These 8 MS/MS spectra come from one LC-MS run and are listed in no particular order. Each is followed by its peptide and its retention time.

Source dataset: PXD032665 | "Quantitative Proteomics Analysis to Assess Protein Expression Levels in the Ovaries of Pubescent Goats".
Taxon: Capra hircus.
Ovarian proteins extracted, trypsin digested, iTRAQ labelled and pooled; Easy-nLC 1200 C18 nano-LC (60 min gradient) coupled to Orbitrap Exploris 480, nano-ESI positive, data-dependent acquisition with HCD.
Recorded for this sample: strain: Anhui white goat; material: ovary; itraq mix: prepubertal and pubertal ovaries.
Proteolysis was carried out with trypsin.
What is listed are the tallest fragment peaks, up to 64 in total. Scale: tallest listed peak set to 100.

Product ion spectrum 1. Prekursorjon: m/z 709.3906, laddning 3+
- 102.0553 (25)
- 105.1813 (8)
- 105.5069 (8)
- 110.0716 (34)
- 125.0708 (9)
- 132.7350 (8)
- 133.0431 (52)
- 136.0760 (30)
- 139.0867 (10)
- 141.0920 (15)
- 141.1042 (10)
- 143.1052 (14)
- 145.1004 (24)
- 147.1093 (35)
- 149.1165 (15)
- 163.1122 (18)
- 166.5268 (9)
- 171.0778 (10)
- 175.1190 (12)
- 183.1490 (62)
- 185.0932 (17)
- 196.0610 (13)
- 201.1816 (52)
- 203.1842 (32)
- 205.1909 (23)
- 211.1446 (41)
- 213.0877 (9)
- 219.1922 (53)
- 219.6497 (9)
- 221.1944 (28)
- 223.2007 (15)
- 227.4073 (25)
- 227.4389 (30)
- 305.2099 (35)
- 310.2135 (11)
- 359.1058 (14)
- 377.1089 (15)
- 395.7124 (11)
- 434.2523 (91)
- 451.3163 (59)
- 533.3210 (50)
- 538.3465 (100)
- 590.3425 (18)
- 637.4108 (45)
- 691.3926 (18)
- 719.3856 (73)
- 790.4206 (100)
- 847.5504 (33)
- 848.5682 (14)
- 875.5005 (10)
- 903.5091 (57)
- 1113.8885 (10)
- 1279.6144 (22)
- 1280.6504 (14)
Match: [+304.2054]-EVGEALC[+57.0215]TDPLVSK[+304.2054] [high, 99%]
Peak identities:
E immonium: 102.0553
C(cam) immonium: 133.0431
internal PL-CO: 183.1490
internal DP-CO: 185.0932
internal PL: 211.1446
internal DP: 213.0877
intact tag: 305.2099
internal PLV: 310.2135
internal C[+57.0215]TD: 377.1089
b1: 434.2523
y1: 451.3163
b2: 533.3210
y2: 538.3465
b3: 590.3425
y3: 637.4108
a4: 691.3926
b4: 719.3856
b5: 790.4206
y5: 847.5504
b6: 903.5091
b9: 1279.6144
tR = 44.2 min

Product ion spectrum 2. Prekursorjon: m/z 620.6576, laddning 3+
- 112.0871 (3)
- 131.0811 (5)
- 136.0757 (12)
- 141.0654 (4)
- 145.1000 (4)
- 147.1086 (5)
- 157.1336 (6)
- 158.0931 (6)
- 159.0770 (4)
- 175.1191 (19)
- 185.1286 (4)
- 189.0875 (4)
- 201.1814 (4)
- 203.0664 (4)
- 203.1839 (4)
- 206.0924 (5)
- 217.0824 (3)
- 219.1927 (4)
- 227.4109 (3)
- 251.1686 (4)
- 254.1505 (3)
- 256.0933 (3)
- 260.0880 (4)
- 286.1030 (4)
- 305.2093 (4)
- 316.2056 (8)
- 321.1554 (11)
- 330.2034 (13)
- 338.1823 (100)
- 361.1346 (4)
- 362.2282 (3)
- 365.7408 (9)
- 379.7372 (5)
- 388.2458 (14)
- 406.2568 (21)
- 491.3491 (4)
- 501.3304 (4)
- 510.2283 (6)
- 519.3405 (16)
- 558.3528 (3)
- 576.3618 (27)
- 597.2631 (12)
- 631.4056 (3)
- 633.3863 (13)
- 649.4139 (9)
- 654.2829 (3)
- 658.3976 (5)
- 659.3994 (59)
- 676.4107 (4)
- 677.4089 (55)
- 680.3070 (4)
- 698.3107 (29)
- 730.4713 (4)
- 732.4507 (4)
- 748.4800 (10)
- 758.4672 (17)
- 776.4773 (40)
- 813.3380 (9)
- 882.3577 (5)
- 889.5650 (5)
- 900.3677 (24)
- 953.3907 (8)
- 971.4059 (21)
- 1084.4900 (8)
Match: [+304.2054]-TLGTVIASDTSGDYR [high, 99%]
Peak identities:
R-NH3 immonium: 112.0871
internal GT-CO: 131.0811
Y immonium: 136.0757
internal GT-H2O: 141.0654
internal IA-CO: 157.1336
y1-NH3: 158.0931
internal GT: 159.0770
y1: 175.1191
internal IA: 185.1286
internal TS: 189.0875
internal SD: 203.0664
internal DT: 217.0824
internal SGD: 260.0880
y2-NH3: 321.1554
y2: 338.1823
internal DTSG: 361.1346
b1: 406.2568
a2: 491.3491
b2-H2O: 501.3304
y4: 510.2283
b2: 519.3405
b3-H2O: 558.3528
b3: 576.3618
y5: 597.2631
a4: 649.4139
b4-H2O: 659.3994
b4: 677.4089
y6-H2O: 680.3070
y6: 698.3107
b5-H2O: 758.4672
b5: 776.4773
y7: 813.3380
y8-H2O: 882.3577
b6: 889.5650
y8: 900.3677
y9-H2O: 953.3907
y9: 971.4059
y10: 1084.4900
tR = 40.6 min

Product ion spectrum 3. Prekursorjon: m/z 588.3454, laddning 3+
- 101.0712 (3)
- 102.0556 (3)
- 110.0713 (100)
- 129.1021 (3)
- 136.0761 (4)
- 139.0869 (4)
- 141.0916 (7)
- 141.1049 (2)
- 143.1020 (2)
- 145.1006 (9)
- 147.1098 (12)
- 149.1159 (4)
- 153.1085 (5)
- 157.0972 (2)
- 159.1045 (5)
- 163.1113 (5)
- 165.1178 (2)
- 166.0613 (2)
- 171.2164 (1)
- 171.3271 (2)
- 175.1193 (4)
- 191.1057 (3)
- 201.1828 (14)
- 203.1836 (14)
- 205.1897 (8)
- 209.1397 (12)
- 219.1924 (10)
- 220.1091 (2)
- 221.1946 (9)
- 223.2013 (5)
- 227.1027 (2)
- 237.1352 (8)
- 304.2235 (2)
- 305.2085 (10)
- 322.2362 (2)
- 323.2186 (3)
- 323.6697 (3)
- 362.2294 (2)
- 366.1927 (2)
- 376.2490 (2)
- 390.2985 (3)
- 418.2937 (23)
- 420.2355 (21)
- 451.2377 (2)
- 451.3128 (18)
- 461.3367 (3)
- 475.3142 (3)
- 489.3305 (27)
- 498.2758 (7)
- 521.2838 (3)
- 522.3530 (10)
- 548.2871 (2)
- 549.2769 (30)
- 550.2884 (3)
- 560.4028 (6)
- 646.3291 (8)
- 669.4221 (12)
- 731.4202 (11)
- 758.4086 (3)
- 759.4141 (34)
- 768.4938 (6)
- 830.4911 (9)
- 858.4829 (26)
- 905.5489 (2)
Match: [+304.2054]-DEPLVHVFAK[+304.2054] [high, 99%]
Peak identities:
E immonium: 102.0556
H immonium: 110.0713
internal VH-CO: 209.1397
internal EP: 227.1027
internal VH: 237.1352
intact tag: 305.2085
b1: 420.2355
y1: 451.3128
b6++: 498.2758
a2: 521.2838
y2: 522.3530
b2: 549.2769
b3: 646.3291
y3: 669.4221
a4: 731.4202
b4: 759.4141
y4: 768.4938
a5: 830.4911
b5: 858.4829
y5: 905.5489
tR = 41.5 min

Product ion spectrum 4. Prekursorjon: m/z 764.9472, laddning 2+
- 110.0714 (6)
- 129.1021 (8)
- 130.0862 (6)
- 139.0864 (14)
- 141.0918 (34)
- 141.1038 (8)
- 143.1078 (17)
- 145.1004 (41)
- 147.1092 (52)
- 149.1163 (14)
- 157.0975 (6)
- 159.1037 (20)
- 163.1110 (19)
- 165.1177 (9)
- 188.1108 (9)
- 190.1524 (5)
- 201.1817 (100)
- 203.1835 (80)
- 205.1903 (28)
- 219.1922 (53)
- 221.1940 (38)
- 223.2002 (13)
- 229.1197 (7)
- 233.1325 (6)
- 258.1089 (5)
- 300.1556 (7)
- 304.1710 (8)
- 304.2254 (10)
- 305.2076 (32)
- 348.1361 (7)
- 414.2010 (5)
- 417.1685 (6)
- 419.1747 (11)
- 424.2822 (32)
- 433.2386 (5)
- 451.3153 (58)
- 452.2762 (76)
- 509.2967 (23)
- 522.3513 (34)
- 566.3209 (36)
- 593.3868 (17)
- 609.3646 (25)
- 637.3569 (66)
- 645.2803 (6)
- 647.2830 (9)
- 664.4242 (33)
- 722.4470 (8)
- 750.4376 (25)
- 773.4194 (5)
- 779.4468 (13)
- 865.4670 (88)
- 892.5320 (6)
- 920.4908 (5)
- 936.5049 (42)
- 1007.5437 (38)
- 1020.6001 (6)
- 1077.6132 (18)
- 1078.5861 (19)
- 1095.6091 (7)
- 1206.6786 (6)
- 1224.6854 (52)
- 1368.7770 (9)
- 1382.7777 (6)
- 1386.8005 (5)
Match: [+304.2054]-FGGALDAAAK[+304.2054] [high, 99%]
Peak identities:
internal DAA: 258.1089
internal ALD: 300.1556
a1: 424.2822
y1: 451.3153
b1: 452.2762
b2: 509.2967
y2: 522.3513
b3: 566.3209
y3: 593.3868
a4: 609.3646
b4: 637.3569
y4: 664.4242
a5: 722.4470
b5: 750.4376
y5: 779.4468
b6: 865.4670
y6: 892.5320
b7: 936.5049
b8: 1007.5437
y8: 1020.6001
y9: 1077.6132
b9: 1078.5861
tR = 38.5 min

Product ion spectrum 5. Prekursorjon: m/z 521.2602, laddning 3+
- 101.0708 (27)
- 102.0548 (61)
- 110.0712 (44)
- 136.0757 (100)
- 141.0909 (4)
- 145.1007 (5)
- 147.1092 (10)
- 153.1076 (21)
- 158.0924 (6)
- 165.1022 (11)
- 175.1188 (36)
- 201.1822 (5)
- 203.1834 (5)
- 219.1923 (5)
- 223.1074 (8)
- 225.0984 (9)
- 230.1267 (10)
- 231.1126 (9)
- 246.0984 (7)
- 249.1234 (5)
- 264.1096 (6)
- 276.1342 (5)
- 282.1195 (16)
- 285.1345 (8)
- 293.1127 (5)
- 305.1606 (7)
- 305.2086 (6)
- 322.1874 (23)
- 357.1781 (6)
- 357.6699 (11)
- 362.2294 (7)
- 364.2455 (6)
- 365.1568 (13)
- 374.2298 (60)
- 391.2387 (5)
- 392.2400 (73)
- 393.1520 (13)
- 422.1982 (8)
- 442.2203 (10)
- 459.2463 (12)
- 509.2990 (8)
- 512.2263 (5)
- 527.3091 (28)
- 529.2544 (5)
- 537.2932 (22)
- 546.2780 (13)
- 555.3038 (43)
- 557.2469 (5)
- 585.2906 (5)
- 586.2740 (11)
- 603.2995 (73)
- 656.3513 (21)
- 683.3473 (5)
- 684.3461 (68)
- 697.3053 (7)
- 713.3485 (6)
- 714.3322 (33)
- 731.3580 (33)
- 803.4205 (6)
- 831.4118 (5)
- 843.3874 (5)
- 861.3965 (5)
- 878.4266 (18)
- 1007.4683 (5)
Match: [+304.2054]-SYEFQGSHFR [high, 99%]
Peak identities:
Q immonium: 101.0708
E immonium: 102.0548
H immonium: 110.0712
Y immonium: 136.0757
y1-NH3: 158.0924
y1: 175.1188
internal SH: 225.0984
y3++: 230.1267
internal GSH-H2O: 264.1096
internal FQ: 276.1342
internal GSH: 282.1195
internal HF: 285.1345
internal YE: 293.1127
y2-NH3: 305.1606
y2: 322.1874
y6-H2O++: 357.1781
y6-NH3++: 357.6699
a1: 364.2455
b1: 392.2400
y3-NH3: 442.2203
y3: 459.2463
a2: 527.3091
y4-NH3: 529.2544
b2-H2O: 537.2932
y4: 546.2780
b2: 555.3038
y5-H2O: 585.2906
y5-NH3: 586.2740
y5: 603.2995
a3: 656.3513
b3: 684.3461
y6-H2O: 713.3485
y6-NH3: 714.3322
y6: 731.3580
a4: 803.4205
b4: 831.4118
y7-NH3: 861.3965
y7: 878.4266
y8: 1007.4683
tR = 30.8 min

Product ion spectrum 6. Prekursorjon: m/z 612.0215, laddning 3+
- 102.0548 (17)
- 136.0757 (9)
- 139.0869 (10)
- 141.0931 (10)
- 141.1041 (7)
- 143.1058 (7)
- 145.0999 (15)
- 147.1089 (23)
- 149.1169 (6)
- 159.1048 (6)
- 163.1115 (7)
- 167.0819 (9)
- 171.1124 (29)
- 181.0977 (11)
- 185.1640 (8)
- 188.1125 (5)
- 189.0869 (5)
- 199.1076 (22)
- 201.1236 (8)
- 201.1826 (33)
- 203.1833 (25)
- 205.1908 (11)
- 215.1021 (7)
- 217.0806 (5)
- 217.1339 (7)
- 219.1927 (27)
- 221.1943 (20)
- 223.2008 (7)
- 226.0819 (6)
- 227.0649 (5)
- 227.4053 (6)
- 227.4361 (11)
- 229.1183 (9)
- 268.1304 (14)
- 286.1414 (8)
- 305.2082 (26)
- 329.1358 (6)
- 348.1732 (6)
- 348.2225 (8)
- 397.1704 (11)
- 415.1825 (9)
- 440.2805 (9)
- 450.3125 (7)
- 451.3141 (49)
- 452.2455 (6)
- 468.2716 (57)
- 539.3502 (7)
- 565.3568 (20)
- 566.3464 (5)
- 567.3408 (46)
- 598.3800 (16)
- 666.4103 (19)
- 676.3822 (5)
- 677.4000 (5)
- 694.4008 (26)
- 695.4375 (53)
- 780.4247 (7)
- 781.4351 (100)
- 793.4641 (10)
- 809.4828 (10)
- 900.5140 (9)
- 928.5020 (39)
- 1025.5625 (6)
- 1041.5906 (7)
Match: [+304.2054]-YVVDFLVENK[+304.2054] [high, 99%]
Peak identities:
E immonium: 102.0548
Y immonium: 136.0757
internal VE-CO: 201.1236
internal VD: 215.1021
internal VE: 229.1183
intact tag: 305.2082
a1: 440.2805
y1: 451.3141
b1: 468.2716
a2: 539.3502
y2: 565.3568
b2: 567.3408
b3: 666.4103
y3-H2O: 676.3822
y3: 694.4008
b4: 781.4351
y4: 793.4641
b5: 928.5020
b6: 1041.5906
tR = 55.0 min

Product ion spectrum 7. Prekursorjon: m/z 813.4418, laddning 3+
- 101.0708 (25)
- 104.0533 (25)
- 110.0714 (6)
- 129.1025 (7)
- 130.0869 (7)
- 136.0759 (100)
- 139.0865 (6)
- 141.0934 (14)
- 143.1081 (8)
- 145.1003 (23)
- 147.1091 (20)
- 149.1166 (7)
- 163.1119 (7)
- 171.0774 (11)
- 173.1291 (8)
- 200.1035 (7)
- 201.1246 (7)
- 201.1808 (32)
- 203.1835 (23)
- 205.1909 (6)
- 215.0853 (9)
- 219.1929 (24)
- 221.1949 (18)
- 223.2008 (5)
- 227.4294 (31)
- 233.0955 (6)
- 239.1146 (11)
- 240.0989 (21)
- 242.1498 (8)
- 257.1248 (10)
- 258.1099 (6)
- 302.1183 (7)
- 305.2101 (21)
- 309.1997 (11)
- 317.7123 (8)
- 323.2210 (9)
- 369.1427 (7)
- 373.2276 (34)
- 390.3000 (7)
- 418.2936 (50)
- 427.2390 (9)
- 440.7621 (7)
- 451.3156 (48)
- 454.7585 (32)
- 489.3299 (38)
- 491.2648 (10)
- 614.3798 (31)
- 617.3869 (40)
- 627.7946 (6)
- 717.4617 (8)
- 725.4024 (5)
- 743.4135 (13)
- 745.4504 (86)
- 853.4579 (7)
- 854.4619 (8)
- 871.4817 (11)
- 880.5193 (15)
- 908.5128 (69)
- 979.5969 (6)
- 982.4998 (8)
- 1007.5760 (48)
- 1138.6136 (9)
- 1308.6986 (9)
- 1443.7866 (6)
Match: [+304.2054]-LAQQYVMTSLQQEYK[+304.2054] [high, 99%]
Peak identities:
Q immonium: 101.0708
M immonium: 104.0533
Y immonium: 136.0759
internal AQ: 200.1035
internal MT-H2O: 215.0853
internal MT: 233.0955
internal LQ: 242.1498
internal QQ: 257.1248
intact tag: 305.2101
a1: 390.3000
b1: 418.2936
y4-H2O++: 427.2390
y1: 451.3156
b2: 489.3299
y5-H2O++: 491.2648
y2: 614.3798
b3: 617.3869
y3-H2O: 725.4024
y3: 743.4135
b4: 745.4504
y4-H2O: 853.4579
y4-NH3: 854.4619
y4: 871.4817
a5: 880.5193
b5: 908.5128
y5-NH3: 982.4998
b6: 1007.5760
b7: 1138.6136
b9-H2O: 1308.6986
tR = 49.0 min

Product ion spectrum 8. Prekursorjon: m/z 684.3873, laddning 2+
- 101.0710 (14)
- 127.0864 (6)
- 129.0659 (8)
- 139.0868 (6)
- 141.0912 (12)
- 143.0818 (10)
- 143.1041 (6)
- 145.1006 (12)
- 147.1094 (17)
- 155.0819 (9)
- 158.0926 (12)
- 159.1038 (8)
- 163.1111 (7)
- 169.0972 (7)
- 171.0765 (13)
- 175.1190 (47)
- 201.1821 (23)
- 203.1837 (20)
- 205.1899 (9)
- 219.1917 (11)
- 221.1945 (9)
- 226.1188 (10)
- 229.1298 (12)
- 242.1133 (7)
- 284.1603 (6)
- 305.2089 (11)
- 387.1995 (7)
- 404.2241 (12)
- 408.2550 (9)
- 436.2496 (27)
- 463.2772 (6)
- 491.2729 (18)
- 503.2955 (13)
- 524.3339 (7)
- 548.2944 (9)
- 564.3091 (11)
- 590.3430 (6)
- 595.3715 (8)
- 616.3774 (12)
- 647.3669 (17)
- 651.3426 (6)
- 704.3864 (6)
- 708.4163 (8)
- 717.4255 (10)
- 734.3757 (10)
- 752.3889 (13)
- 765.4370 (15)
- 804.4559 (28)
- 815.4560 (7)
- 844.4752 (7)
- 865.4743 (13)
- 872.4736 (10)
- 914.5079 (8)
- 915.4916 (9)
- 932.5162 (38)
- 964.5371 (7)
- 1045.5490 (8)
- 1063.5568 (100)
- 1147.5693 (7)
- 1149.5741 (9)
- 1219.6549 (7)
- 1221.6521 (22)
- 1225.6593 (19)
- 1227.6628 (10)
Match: [+304.2054]-MQSTLVSAAR [fairly high, 90%]
Peak identities:
Q immonium: 101.0710
y1-NH3: 158.0926
y1: 175.1190
y2-NH3: 229.1298
y4-NH3: 387.1995
y4: 404.2241
a1: 408.2550
b1: 436.2496
y5: 503.2955
b2: 564.3091
y6: 616.3774
b3: 651.3426
y7: 717.4255
b4-H2O: 734.3757
b4: 752.3889
y8: 804.4559
b5: 865.4743
y9-H2O: 914.5079
y9-NH3: 915.4916
y9: 932.5162
b6: 964.5371
tR = 34.4 min